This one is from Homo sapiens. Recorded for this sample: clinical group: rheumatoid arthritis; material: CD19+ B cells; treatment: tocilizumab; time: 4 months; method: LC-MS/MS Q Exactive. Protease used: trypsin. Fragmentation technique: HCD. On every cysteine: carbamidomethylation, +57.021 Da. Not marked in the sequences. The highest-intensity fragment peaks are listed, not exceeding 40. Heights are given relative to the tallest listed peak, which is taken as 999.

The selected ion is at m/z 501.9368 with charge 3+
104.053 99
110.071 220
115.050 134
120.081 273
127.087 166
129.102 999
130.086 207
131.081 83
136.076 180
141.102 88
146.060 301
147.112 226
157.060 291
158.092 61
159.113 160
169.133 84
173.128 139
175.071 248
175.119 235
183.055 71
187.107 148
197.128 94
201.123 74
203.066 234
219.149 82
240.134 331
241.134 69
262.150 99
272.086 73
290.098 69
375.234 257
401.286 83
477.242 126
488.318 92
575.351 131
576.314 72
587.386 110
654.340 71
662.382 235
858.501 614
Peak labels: 175.119 (y1) | 262.150 (y2) | 375.234 (y3) | 488.318 (y4) | 575.351 (y5) | 662.382 (y6) | 858.501 (y8) | 203.066 (b2) | 290.098 (b3) | 158.092 (y1-NH3) | 272.086 (b3-H2O) | 175.071 (a2)
Sequence: SN[+0.9840]SVEKPVSSILSR (99%)
Modifications: deamidation on N2
Molecular formula: C63H110N18O24
Theoretical neutral mass: 1502.7940 Da
Mass error: -3.6 ppm
Share of listed intensity explained: 32%
From protein: Ena/VASP-like protein (EVL, Q9UI08)
Observed mass: 1502.789 Da